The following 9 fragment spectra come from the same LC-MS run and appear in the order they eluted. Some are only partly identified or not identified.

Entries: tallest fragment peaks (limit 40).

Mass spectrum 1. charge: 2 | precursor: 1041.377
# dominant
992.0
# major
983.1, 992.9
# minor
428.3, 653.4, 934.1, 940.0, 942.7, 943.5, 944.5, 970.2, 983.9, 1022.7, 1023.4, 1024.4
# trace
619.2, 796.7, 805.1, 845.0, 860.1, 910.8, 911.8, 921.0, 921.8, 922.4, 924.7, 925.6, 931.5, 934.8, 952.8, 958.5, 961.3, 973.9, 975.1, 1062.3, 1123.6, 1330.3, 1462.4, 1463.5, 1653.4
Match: AMGDEDS[Phospho]GDSDTS[Phospho]PKPSPK at M+1, moderate, 75%; AMGDEDS[Phospho]GDSDT[Phospho]SPKPSPK at M+1, very weak, 5%
Peak annotations, taking the likeliest candidate: 428.3 [y(4)]; 619.2 [b(6)]; 653.4 [y(6)]; 805.1 [y(15)-H3PO4^2]; 845.0 [y(15)-H2O^2]; 860.1 [b(9)-H3PO4]; 940.0 [y(17)^2]; 958.5 [b(9)]; 992.0 [precursor-H3PO4^2]; 1062.3 [b(11)-H3PO4]; 1123.6 [y(10)]; 1330.3 [b(13)-H3PO4]; 1462.4 [y(13)]; 1653.4 [b(15)]

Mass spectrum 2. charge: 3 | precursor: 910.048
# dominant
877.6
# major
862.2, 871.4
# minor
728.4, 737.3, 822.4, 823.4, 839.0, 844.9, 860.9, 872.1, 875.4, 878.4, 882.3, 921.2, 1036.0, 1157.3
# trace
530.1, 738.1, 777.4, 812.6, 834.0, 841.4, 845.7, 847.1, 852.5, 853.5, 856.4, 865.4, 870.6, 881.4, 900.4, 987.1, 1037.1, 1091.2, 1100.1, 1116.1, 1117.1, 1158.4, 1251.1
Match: DIATEKPGS[Phospho]PVKST[Phospho]PAS[Phospho]PVQS[Phospho]PSK, very weak, 35%; DIATEKPGS[Phospho]PVKS[Phospho]TPAS[Phospho]PVQS[Phospho]PSK, very weak, 25%; DIATEKPGS[Phospho]PVKST[Phospho]PAS[Phospho]PVQSPS[Phospho]K, very weak, 10%; DIATEKPGS[Phospho]PVKS[Phospho]TPAS[Phospho]PVQSPS[Phospho]K, very weak, 5%
Peak annotations, taking the likeliest candidate: 728.4 [y(13)-H3PO4^2]; 822.4 [y(7)]; 862.2 [b(16)-NH3^2]; 870.6 [b(16)^2]; 872.1 [y(23)^3]; 875.4 [y(15)^2]; 877.6 [precursor-H3PO4^3]; 881.4 [b(9)-H3PO4]; 987.1 [y(18)-H3PO4^2]; 1036.0 [y(18)^2]; 1100.1 [y(19)^2]; 1157.3 [y(10)]; 1158.4 [y(10) 13C]

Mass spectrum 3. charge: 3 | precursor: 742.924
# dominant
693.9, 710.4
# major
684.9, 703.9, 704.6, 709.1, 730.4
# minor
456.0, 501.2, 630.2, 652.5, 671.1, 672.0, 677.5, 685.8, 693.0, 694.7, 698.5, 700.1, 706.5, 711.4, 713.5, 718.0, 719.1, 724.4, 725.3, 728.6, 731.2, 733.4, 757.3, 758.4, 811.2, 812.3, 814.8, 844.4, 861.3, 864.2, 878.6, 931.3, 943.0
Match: SSPAYC[Carbamidomethyl]TS[Phospho]S[Phospho]S[Phospho]DITEPEQK, very weak, 10%; S[Phospho]S[Phospho]PAYC[Carbamidomethyl]TSSS[Phospho]DITEPEQK, very weak, 5%; S[Phospho]S[Phospho]PAYC[Carbamidomethyl]TS[Phospho]SSDITEPEQK, very weak, 5%; S[Phospho]S[Phospho]PAYC[Carbamidomethyl]TSS[Phospho]SDITEPEQK, very weak, 5%
Peak annotations, taking the likeliest candidate: 501.2 [y(4)]; 630.2 [y(5)]; 710.4 [precursor-H3PO4^3]; 814.8 [b(14)-H3PO4^2]; 844.4 [y(7)]; 861.3 [y(13)^2]; 864.2 [b(14)^2]; 943.0 [y(14)^2]

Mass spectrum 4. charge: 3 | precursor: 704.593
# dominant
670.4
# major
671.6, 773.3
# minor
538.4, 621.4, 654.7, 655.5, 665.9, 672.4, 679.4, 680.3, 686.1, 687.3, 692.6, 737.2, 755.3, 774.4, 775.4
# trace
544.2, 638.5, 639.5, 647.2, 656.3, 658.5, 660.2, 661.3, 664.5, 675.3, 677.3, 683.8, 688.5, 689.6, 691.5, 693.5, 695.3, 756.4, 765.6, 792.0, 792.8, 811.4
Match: M[Oxidation]GPSSSPIPS[Phospho]PS[Phospho]PS[Phospho]PTDSK, weak, 45%; M[Oxidation]GPSSSPIPS[Phospho]PS[Phospho]PSPTDS[Phospho]K, very weak, 15%; M[Oxidation]GPSSSPIPS[Phospho]PSPS[Phospho]PTDS[Phospho]K, very weak, 5%; M[Oxidation]GPSSSPIPS[Phospho]PS[Phospho]PSPT[Phospho]DSK, very weak, 5%
Peak annotations, taking the likeliest candidate: 621.4 [y(11)-H3PO4^2 or y(10)^2]; 660.2 [b(7)]; 670.4 [y(11)^2]; 671.6 [precursor-H3PO4^3]; 773.3 [b(8)]; 774.4 [b(8) 13C]; 811.4 [y(7)]

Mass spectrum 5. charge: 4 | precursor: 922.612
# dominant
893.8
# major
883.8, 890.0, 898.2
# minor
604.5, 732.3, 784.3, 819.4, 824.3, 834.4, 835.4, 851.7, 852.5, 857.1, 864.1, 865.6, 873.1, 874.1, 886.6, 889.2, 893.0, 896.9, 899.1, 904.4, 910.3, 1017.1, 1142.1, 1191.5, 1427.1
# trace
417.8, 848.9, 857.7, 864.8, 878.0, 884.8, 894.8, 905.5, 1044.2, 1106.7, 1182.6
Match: unidentified

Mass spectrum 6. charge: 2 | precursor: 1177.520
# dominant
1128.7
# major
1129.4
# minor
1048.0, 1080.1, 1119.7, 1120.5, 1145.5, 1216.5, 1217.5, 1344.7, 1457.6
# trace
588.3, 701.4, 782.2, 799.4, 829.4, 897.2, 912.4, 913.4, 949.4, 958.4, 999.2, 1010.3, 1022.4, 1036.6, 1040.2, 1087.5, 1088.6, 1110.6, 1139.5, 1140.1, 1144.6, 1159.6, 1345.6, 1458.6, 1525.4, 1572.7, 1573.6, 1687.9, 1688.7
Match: S[Phospho]PVSSEDDLQEEEQLEQAIK, weak, 45%; SPVS[Phospho]SEDDLQEEEQLEQAIK, very weak, 35%; SPVSS[Phospho]EDDLQEEEQLEQAIK, very weak, 20%
Peak annotations, taking the likeliest candidate: 588.3 [y(5)]; 701.4 [y(6)]; 782.2 [b(7)]; 799.4 [b(8)-H3PO4]; 829.4 [y(7)]; 897.2 [b(8)]; 912.4 [b(9)-H3PO4]; 958.4 [y(8)]; 1010.3 [b(9)]; 1087.5 [y(9)]; 1088.6 [y(9) 13C]; 1128.7 [precursor-H3PO4^2]; 1216.5 [y(10)]; 1217.5 [y(10) 13C]; 1344.7 [y(11)]; 1345.6 [y(11) 13C]; 1457.6 [y(12)]; 1458.6 [y(12) 13C]; 1525.4 [b(13)]; 1572.7 [y(13)]; 1573.6 [y(13) 13C]

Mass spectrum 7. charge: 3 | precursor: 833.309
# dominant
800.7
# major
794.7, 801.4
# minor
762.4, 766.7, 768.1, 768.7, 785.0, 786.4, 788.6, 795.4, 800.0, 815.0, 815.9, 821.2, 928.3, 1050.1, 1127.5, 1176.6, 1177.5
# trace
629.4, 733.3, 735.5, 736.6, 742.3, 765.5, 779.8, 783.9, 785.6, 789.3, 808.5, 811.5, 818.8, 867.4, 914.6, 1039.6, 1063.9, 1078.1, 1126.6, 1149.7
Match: VAELEEEQS[Phospho]QGS[Phospho]SSYS[Phospho]DWVK, very weak, 15%; VAELEEEQSQGS[Phospho]S[Phospho]SYS[Phospho]DWVK, very weak, 10%; VAELEEEQS[Phospho]QGSS[Phospho]SYS[Phospho]DWVK, very weak, 10%; VAELEEEQSQGS[Phospho]SS[Phospho]YS[Phospho]DWVK, very weak, 5%
Peak annotations, taking the likeliest candidate: 762.4 [b(14)-H3PO4^2]; 768.1 [b(13)^2]; 785.6 [y(12)^2]; 800.7 [precursor-H3PO4^3]; 928.3 [b(8)]; 1127.5 [b(19)-H3PO4^2]; 1176.6 [b(19)^2]

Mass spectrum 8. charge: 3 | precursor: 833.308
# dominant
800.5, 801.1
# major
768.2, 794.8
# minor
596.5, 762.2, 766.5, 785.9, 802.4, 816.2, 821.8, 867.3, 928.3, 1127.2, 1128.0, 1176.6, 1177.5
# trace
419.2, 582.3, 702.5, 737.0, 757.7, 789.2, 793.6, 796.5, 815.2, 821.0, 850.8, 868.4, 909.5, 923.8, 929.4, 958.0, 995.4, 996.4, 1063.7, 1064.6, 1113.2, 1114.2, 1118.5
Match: VAELEEEQS[Phospho]QGS[Phospho]SSYS[Phospho]DWVK, very weak, 15%; VAELEEEQS[Phospho]QGSS[Phospho]SYS[Phospho]DWVK, very weak, 15%; VAELEEEQS[Phospho]QGSSS[Phospho]YS[Phospho]DWVK, very weak, 10%; VAELEEEQS[Phospho]QGSS[Phospho]S[Phospho]YSDWVK, very weak, 5%
Peak annotations, taking the likeliest candidate: 702.5 [y(11)^2]; 737.0 [y(12)-H3PO4^2]; 762.2 [b(14)-H3PO4^2]; 768.2 [b(13)^2]; 785.9 [y(12)^2]; 801.1 [precursor-H3PO4^3]; 928.3 [b(8)]; 929.4 [b(8) 13C]; 1127.2 [b(18)^2]; 1176.6 [b(19)^2]

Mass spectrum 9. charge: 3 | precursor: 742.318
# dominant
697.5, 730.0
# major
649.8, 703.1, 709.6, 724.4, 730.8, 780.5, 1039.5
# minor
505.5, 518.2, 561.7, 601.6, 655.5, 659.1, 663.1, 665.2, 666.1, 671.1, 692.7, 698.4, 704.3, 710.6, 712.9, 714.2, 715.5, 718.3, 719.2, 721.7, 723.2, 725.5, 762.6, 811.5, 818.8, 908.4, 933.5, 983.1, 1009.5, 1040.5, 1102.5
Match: ELALS[Phospho]S[Phospho]PEDLTQDFEELK at M+1, strong, 90%
Cleavages seen: 6 of 17
Residues the ladder does not order: E1-D9, D13-F14, E15-L17
Peak annotations: 505.5 [y(8)^2]; 518.2 [y(4)]; 659.1 [b(11)^2]; 709.6 [precursor-H3PO4^3]; 723.2 [b(12)^2]; 780.5 [y(6) or b(13)^2]; 908.4 [y(7)]; 1009.5 [y(8)]; 1039.5 [b(17)^2]; 1102.5 [b(9)]

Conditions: Sample species: Mus musculus. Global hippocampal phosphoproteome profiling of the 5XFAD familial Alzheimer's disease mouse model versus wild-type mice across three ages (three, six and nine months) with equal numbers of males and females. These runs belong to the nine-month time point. Recorded for this sample: material: hippocampus; time: 9 months of age; extract: TiO2-enriched phosphopeptides. The enzyme used for digestion was trypsin. Fragment spectra were generated by CID and measured on LTQ Orbitrap Elite. Fragment masses are of low resolution, good to about 0.5 m/z.